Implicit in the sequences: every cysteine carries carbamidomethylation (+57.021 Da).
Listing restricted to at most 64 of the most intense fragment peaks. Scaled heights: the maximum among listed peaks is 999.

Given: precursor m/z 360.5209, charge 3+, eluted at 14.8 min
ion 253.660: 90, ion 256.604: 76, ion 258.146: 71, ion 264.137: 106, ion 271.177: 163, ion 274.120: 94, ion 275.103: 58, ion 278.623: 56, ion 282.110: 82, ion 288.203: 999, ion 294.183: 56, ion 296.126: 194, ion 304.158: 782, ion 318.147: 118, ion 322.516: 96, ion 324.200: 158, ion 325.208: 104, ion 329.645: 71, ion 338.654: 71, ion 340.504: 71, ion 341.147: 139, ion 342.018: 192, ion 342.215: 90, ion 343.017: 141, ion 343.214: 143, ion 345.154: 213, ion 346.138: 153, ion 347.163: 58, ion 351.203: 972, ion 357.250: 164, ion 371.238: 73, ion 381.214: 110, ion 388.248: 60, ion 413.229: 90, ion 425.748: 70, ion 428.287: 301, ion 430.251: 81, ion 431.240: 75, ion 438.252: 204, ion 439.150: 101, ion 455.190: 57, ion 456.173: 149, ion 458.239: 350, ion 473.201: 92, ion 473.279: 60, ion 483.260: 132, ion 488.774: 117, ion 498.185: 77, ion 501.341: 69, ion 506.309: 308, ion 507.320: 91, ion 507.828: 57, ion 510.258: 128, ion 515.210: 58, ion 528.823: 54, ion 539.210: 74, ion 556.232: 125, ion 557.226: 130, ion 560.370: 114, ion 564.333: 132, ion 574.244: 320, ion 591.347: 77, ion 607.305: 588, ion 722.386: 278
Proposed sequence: NDKDTFALR (0.99)
PTMs: none
Molecular formula: C46H74N14O16
Monoisotopic mass: 1078.5407 Da
Matched intensity: 30%
Backbone bonds with an ion: 6 of 8
From protein: Response regulator FrzS (frzS, Q1D4U9)
Peak labels: y4^2 = 253.660, y2-NH3 = 271.177, b5-H2O^2 = 278.623, y2 = 288.203, b3-NH3 = 341.147, y3-NH3 = 342.215, y7^2 = 425.748, b4-H2O = 455.190, b4-NH3 = 456.173, b4 = 473.201, y8^2 = 483.260, y4 = 506.309, b5-H2O = 556.232, b5-NH3 = 557.226, b5 = 574.244, y6 = 722.386

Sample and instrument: Organism of origin: Myxococcus xanthus DK 1622. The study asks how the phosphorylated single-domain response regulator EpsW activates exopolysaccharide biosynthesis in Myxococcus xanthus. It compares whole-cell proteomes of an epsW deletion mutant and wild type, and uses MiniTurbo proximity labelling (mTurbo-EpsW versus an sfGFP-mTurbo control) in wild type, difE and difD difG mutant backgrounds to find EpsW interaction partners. Proteolysis was carried out with trypsin. Instrument = Orbitrap Exploris 480; fragmentation = HCD.